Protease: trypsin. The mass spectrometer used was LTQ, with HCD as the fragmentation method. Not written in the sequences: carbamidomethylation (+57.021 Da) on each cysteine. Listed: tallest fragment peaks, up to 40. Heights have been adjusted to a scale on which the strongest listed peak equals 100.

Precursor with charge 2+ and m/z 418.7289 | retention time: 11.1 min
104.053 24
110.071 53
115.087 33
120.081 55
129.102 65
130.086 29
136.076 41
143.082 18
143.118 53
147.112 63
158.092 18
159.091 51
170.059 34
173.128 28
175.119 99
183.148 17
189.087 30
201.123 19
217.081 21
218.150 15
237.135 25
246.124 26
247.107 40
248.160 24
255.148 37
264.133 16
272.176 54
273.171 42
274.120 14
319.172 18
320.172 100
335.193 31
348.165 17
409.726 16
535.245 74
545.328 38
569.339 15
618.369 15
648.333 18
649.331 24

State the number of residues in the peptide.
7 residues.

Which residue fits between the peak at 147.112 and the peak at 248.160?
Measured gap 101.048 versus residue mass 101.048: a match to threonine (T).

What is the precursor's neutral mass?
Neutral mass = 2 × (m/z − 1.00728) = 835.443 Da.

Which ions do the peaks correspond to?
129.102 → y1-H2O+
147.112 → y1+
273.171 → y5++
136.076 → Y immonium
545.328 → y5+
335.193 → y3+
130.086 → y1-NH3+
248.160 → y2+
409.726 → precursor-H2O++
264.133 → a2+
274.120 → b2-H2O+

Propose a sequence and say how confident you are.
QYPISTK
P(correct): 95%

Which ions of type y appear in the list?
y1, y2, y3 and y5.

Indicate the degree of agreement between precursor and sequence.
The deviation from the calculated m/z of 418.7293 is -0.9 ppm.